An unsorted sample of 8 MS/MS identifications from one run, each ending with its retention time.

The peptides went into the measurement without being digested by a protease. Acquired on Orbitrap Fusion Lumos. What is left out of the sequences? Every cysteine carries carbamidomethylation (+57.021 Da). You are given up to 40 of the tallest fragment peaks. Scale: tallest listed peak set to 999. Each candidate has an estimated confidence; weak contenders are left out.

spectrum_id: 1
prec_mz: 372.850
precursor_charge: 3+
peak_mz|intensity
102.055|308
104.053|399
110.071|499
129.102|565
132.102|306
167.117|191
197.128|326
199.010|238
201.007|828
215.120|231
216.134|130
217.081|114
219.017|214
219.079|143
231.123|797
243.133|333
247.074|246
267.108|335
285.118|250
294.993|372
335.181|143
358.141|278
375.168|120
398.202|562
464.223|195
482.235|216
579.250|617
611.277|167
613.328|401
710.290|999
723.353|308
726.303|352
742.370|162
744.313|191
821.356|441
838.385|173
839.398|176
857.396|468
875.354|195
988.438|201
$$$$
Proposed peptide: KMDESKHEI
Confidence in the match: near certain, 99%
What each peak is:
Imm-E	102.055
Imm-M	104.053
Imm-H	110.071
y1	132.102
y2-H2O	243.133
b3-NH3	358.141
b3	375.168
y3	398.202
internal ESKH	482.235
y5	613.328
y6	742.370
b7-H2O	838.385
y7	857.396
y8	988.438
Elution time: 24.0 minutes

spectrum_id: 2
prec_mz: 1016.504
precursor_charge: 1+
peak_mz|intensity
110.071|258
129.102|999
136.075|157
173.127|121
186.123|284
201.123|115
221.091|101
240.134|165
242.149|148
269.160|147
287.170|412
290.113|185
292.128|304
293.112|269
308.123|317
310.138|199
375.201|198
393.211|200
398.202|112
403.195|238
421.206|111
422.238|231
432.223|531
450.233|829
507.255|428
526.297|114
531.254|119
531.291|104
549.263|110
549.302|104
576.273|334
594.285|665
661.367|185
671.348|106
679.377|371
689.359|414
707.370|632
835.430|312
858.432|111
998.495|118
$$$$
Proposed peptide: TGKYGSIQY
Confidence in the match: near certain, 99%
What each peak is:
Imm-Y	136.075
internal SI-CO	173.127
internal GK	186.123
internal SI	201.123
internal YG	221.091
internal IQ	242.149
b3	287.170
internal YGS-H2O	290.113
y2-H2O	292.128
internal YGS	308.123
y2	310.138
internal YGSI	421.206
a4	422.238
b4-H2O	432.223
b4	450.233
b5	507.255
y5-H2O	549.263
b6-H2O	576.273
b6	594.285
a7	679.377
b7-H2O	689.359
b7	707.370
b8	835.430
y7	858.432
prec-H2O	998.495
Elution time: 40.9 minutes

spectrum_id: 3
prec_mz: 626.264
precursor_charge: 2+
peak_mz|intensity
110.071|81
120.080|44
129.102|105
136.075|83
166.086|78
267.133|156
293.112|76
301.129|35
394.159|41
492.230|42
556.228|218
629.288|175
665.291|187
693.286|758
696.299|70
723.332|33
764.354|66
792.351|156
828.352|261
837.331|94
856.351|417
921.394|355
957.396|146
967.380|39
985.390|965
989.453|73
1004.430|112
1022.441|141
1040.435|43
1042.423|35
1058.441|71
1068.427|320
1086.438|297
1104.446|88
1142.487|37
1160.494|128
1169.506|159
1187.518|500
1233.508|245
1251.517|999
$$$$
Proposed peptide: M[+15.9949]DRHHYETF
Confidence in the match: near certain, 99%
What each peak is:
Imm-H	110.071
Imm-F	120.080
Imm-Y	136.075
y1	166.086
y2	267.133
internal YE	293.112
internal HY	301.129
internal YET	394.159
b4-CH4SO	492.230
b4	556.228
b5-CH4SO	629.288
a5	665.291
b5	693.286
y5	696.299
b6-CH4SO	792.351
a6	828.352
b6	856.351
b7-CH4SO	921.394
a7	957.396
b7-H2O	967.380
b7	985.390
y7	989.453
b8-CH4SO	1022.441
a8	1058.441
b8-H2O	1068.427
b8	1086.438
prec	1251.517
Elution time: 28.8 minutes

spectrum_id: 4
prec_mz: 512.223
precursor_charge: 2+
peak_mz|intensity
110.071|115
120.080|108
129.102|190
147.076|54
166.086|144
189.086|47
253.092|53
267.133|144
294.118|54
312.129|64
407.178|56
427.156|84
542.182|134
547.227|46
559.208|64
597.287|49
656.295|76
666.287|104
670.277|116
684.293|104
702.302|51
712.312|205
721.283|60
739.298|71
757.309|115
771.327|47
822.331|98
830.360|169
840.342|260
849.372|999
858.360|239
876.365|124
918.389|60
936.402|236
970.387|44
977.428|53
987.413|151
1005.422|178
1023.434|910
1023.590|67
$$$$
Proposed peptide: SSHDDKSTF
Confidence in the match: near certain, 99%
What each peak is:
Imm-H	110.071
Imm-F	120.080
a2	147.076
y1	166.086
internal ST	189.086
internal HD	253.092
y2	267.133
b3-H2O	294.118
b3	312.129
b4	427.156
b5	542.182
y5	597.287
b6	670.277
y6	712.312
b7-H2O	739.298
b7	757.309
a8	830.360
b8-H2O	840.342
y7	849.372
b8	858.360
y8-H2O	918.389
y8	936.402
prec	1023.434
Elution time: 24.3 minutes

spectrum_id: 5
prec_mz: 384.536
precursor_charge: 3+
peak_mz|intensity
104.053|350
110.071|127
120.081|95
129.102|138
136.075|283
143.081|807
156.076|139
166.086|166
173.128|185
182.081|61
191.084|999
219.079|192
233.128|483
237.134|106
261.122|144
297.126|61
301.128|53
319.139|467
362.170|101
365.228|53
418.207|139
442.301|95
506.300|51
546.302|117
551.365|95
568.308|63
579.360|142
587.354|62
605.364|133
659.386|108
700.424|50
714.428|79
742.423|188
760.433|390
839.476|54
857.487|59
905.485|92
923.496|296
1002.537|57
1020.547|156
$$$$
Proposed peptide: MPYTLKVHY
Confidence in the match: near certain, 99%
What each peak is:
Imm-M	104.053
Imm-H	110.071
Imm-Y	136.075
y1	182.081
y2-H2O	301.128
y2	319.139
internal PYT	362.170
internal KVH	365.228
y3	418.207
internal TLKV	442.301
internal YTLK	506.300
y4	546.302
y5	659.386
y6-H2O	742.423
y6	760.433
y7-H2O	905.485
y7	923.496
y8-H2O	1002.537
y8	1020.547
Elution time: 48.8 minutes

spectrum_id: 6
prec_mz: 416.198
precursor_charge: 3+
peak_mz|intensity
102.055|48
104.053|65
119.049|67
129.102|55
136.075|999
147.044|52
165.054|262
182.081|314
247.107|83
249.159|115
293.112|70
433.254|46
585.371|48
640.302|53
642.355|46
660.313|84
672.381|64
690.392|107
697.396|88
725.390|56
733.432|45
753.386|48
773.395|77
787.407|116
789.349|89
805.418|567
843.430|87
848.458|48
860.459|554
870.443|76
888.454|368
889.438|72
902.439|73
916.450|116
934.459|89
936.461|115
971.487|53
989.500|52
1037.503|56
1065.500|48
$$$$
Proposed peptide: YLRKEDMEY
Confidence in the match: near certain, 99%
What each peak is:
Imm-E	102.055
Imm-M	104.053
Imm-Y	136.075
y1	182.081
a2	249.159
y2-H2O	293.112
b3	433.254
b5-H2O	672.381
b5	690.392
b6-H2O	787.407
b6	805.418
b7	936.461
a8	1037.503
b8	1065.500
Elution time: 36.2 minutes

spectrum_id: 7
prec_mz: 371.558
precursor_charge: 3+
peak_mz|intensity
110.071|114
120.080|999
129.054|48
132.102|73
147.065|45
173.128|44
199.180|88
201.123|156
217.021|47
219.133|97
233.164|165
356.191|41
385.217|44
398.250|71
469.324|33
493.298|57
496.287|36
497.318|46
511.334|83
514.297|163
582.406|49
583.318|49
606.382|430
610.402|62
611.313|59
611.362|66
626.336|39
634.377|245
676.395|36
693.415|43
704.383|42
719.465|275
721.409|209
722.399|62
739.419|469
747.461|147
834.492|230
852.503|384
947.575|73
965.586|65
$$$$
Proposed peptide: FLLQRVHSL
Confidence in the match: near certain, 99%
What each peak is:
Imm-H	110.071
Imm-F	120.080
y1	132.102
y2-H2O	201.123
y2	219.133
a2	233.164
y3	356.191
internal LQR	398.250
internal LQRV	497.318
internal LLQR	511.334
y5	611.362
y6-H2O	721.409
y6-NH3	722.399
y6	739.419
y7-H2O	834.492
y7	852.503
y8-H2O	947.575
y8	965.586
Elution time: 49.6 minutes

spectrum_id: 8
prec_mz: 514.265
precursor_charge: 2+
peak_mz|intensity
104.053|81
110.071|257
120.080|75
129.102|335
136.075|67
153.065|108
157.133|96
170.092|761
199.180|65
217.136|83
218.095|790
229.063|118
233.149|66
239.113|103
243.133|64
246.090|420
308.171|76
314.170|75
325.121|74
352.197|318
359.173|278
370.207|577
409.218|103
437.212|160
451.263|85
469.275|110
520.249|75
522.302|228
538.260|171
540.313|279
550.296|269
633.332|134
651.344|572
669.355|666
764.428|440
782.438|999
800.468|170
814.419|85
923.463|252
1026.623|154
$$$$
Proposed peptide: NMLEAVHTI
Confidence in the match: near certain, 99%
What each peak is:
Imm-M	104.053
Imm-H	110.071
a2	218.095
b2-NH3	229.063
y2	233.149
internal HT	239.113
internal LE	243.133
b2	246.090
internal AVH	308.171
internal LEA	314.170
y3-H2O	352.197
b3	359.173
y3	370.207
internal AVHT	409.218
internal EAVH	437.212
y4-H2O	451.263
y4	469.275
y5-H2O	522.302
y5	540.313
y6-H2O	651.344
y6	669.355
y7-H2O	764.428
y7	782.438
Elution time: 59.3 minutes